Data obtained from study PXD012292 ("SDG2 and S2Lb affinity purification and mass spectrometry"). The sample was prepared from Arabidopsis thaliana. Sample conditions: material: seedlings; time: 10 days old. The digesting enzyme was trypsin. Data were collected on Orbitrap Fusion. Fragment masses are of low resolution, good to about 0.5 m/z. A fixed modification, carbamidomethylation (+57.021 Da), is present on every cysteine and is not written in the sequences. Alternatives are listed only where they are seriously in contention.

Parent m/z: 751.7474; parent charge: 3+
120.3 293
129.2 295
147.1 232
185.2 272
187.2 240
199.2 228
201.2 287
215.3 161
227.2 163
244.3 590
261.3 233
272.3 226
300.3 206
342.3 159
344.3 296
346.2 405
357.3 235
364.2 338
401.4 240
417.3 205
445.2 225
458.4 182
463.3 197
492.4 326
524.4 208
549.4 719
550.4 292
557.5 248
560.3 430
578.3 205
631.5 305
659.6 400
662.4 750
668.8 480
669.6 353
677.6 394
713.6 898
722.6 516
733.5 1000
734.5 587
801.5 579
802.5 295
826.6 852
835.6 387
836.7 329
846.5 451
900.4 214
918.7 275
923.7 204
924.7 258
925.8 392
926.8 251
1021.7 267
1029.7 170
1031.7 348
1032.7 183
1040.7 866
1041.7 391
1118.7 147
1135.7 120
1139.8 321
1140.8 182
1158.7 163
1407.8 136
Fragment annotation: 147.1: y1 +K | 261.3: y2 +N | 492.4: y4 +CA | 549.4: y5 +G | 662.4: y6 +I | 733.5: y7 +A | 846.5: y8 +L | 1031.7: y11 +GGA | 1118.7: y12 +S | 722.6: b7 | 835.6: b8 +I | 1021.7: b10 +GE | 1135.7: b12 +GG | 668.8: b15^2+ +SGG | 1407.8: b16 +A | 129.2: y1-18 | 244.3: y2-17 | 1158.7: y13-17 | 631.5: b14-18^2+ | 550.4: y5 iso1 | 734.5: y7 iso1 | 1032.7: y11 iso1
Rank 1: VPILSIVIGEGGSGGALAIGCANK (prob. 99%)
Theoretical neutral mass: 2252.2199 Da
Bonds covered: 13 of 23
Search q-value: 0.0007
Measured neutral mass: 2252.220 Da